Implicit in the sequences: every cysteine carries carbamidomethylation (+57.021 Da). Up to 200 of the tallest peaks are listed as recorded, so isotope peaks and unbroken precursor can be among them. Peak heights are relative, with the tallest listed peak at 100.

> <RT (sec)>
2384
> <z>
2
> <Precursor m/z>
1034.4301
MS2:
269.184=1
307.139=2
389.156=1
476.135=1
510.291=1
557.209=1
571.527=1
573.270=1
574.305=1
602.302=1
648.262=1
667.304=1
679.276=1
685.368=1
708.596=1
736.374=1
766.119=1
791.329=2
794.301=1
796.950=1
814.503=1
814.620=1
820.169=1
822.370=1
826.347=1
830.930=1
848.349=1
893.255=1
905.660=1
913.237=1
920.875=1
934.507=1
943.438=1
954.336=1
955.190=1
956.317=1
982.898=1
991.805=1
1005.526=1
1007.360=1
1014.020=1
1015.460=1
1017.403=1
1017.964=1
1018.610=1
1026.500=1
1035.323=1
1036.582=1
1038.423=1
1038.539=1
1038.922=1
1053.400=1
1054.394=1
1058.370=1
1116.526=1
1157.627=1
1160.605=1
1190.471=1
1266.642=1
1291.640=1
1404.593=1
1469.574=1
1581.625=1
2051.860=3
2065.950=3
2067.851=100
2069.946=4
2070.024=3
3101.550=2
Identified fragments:
y2 +CK	307.14
y6	679.28
y7 +D	794.30
y8 +C	954.34
y9 +V	1053.40
y10 +H	1190.47
b3 +IDC	389.16
b8	1015.46
prec	2067.85
y9 M+1	1054.39
Candidate: IDCVLYNHVCDGEADCK
Assignment confidence: very low
Also possible: IDCVIYNHVCDGEADCK (very low)
I/L variants: identical fragment masses.
Precursor neutral mass: 2066.846 Da

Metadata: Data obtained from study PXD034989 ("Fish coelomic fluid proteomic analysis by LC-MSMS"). Protease used: trypsin. Note that the instrument was timsTOF Pro.